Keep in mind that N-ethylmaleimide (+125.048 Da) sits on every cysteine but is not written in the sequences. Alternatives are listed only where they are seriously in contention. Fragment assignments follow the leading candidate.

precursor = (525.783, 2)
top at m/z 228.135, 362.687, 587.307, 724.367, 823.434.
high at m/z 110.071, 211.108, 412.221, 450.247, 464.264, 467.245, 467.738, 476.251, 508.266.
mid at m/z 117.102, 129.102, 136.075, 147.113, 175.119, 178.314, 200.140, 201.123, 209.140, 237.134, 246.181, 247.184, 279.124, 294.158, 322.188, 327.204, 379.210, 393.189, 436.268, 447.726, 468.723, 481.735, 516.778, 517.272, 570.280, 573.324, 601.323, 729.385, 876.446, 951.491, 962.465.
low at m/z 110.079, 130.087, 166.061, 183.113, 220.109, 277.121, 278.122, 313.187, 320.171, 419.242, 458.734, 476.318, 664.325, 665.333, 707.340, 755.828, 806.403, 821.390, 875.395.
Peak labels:
ion	m/z
y1 +R	175.12
y2 +F	322.19
y3 +Q	450.25
y4 +H	587.31
y4++	294.16
y5 +H	724.37
y5++	362.69
y6 +V	823.43
y6++	412.22
y7 +Q	951.49
y7++	476.25
b2 +VQ	228.14
b3 +V	327.20
b4 +H	464.26
b5 +H	601.32
b6 +Q	729.39
b7 +F	876.45
y4-NH3	570.28
y5-NH3	707.34
y6-NH3	806.40
y7-NH3++	467.74
b2-NH3	211.11
a2	200.14
a4	436.27
a5	573.32
p-H2O++	516.78
p-NH3++	517.27
VH-CO internal	209.14
VH internal	237.13
Imm-H	110.07
Top candidate: VQVHHQFR
Match confidence: very strong, 99%
Other possibilities: none close
Mods: none | Calculated monoisotopic mass: 1049.5519 Da | Bond coverage: 7 of 7 | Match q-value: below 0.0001

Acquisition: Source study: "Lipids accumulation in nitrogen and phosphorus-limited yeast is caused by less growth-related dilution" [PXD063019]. The study covers Yarrowia lipolytica and Rhodotorula toruloides. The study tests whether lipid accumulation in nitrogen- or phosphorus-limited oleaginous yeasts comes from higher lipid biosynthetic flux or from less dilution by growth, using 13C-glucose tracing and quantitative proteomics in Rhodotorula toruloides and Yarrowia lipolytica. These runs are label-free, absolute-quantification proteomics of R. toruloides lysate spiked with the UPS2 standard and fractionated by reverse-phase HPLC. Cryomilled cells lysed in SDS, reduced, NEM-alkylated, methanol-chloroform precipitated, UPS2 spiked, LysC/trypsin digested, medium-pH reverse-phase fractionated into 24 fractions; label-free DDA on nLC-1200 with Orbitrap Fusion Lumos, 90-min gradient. Sample conditions: strain: IFO0880; material: cells; method: label-free data-dependent acquisition, Orbitrap Fusion Lumos. The protease here was trypsin. These are HCD spectra.